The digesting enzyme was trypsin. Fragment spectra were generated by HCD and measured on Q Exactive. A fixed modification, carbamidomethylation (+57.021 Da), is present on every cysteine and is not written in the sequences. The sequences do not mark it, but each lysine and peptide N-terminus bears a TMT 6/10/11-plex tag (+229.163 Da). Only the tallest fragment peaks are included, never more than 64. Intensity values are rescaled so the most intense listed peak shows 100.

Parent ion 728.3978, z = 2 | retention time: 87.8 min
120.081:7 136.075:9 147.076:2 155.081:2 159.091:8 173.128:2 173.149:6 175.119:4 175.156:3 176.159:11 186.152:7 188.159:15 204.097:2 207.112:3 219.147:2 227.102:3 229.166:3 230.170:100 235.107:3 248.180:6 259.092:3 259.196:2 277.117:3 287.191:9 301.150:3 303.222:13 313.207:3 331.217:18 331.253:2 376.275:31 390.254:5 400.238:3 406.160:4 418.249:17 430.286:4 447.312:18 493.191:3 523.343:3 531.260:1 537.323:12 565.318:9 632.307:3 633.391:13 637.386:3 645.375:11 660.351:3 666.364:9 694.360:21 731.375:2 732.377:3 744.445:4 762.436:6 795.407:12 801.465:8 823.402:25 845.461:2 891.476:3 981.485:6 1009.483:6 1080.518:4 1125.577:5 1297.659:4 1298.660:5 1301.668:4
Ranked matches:
#1 TSFEEWAK (prob. 0.99)
Mods: only the fixed ones; Chemical formula: C62[13C]8H104N12[15N]2O19; Calculated monoisotopic mass: 1454.7811 Da; Explained intensity: 72%; Backbone bonds with an ion: 7 of 7; Order taken from the database: none
Fragment assignments: y1 (376.275), y2 (447.312), y3 (633.391), y4 (762.436), y5 (891.476), y7 (1125.577), b1 (331.217), b2 (418.249), b3 (565.318), b4 (694.360), b5 (823.402), b6 (1009.483), b7 (1080.518), y2-NH3 (430.286), b2-H2O (400.238), a1 (303.222), a2 (390.254), a3 (537.323), a4 (666.364), a5 (795.407), a6 (981.485), int SF-CO (207.112), int SF (235.107), int EE (259.092), int FE (277.117), int FEE (406.160), int SFEE (493.191), imm(F) (120.081), imm(W) (159.091), intact tag (230.170)